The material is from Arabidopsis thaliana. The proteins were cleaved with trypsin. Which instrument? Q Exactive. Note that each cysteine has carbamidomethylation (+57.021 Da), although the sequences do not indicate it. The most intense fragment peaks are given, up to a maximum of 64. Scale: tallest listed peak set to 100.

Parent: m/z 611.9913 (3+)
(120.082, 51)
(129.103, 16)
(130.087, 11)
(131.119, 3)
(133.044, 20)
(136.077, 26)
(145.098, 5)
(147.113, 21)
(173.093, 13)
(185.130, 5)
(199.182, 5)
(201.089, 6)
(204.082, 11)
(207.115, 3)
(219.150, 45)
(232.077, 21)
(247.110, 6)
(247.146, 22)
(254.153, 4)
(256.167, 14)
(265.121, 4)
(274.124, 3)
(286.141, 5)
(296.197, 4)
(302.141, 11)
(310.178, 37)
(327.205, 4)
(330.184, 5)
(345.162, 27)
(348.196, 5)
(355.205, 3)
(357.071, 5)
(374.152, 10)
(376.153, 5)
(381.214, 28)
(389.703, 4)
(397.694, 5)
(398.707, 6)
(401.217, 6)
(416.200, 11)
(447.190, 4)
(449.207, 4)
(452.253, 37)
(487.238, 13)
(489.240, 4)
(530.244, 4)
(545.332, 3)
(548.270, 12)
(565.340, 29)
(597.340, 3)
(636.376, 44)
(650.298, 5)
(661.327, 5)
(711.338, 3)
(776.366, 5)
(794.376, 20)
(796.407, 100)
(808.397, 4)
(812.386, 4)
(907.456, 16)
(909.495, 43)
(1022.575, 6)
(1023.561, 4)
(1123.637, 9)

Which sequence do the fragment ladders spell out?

A precursor at m/z 611.9913 with charge 3+ means a neutral mass of 1832.952 Da.

y ladder, read from the C-terminal end, beginning with water plus a proton (19.018):
y1 147.113: +128.095 = K
y2 310.178: +163.065 = Y
y3 381.214: +71.036 = A
y4 452.253: +71.039 = A
y5 565.340: +113.087 = L/I
y6 636.376: +71.036 = A
y7 796.407: +160.031 = C(+57.02)
y8 909.495: +113.088 = L/I
y9 1022.575: +113.080 = L/I
y10 1123.637: +101.062 = T
Step from the last y ion to MH+: 710.32 = a gap, left open

Reading from the N-terminal end, the b series starts at a proton (1.007):
b2 247.146: +246.139 = a gap that may be F + V (this step gives no order)
b3 348.196: +101.050 = T
b5 548.270: +200.074 = a gap that may be A + E (this step gives no order)
b6 711.338: +163.068 = Y
b7 812.386: +101.048 = T

Putting the steps together: (246.139 Da)T(200.074 Da)YTLLCALAAYK. This is not a full sequence. Mass does not tell L from I, so L stands for either.

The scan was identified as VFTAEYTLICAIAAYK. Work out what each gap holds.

- VF: calculated 246.137, observed 246.139
- AE: calculated 200.080, observed 200.074
Its calculated mass is 1832.938 Da, and the precursor gives 1832.952.

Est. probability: 0.99
Assignments: 120.082 -> imm. F, 129.103 -> y1-H2O, 130.087 -> y1-NH3, 133.044 -> imm. C(cam), 136.077 -> imm. Y, 145.098 -> int(TA-CO), 147.113 -> y1, 173.093 -> int(TA), 185.130 -> int(AI), 201.089 -> int(AE), 204.082 -> int(CA-CO), 219.150 -> a2, 232.077 -> int(CA), 247.110 -> int(YT-H2O), 247.146 -> b2, 256.167 -> int(AIA), 265.121 -> int(YT), 274.124 -> int(IC), 310.178 -> y2, 327.205 -> int(AIAA), 330.184 -> b3-H2O, 345.162 -> int(ICA), 348.196 -> b3, 381.214 -> y3, 398.707 -> y7++, 401.217 -> b4-H2O, 416.200 -> int(CAIA), 449.207 -> int(FTAE), 452.253 -> y4, 548.270 -> b5, 565.340 -> y5, 636.376 -> y6, 711.338 -> b6, 794.376 -> b7-H2O, 796.407 -> y7, 812.386 -> b7, 907.456 -> b8-H2O, 909.495 -> y8, 1022.575 -> y9, 1123.637 -> y10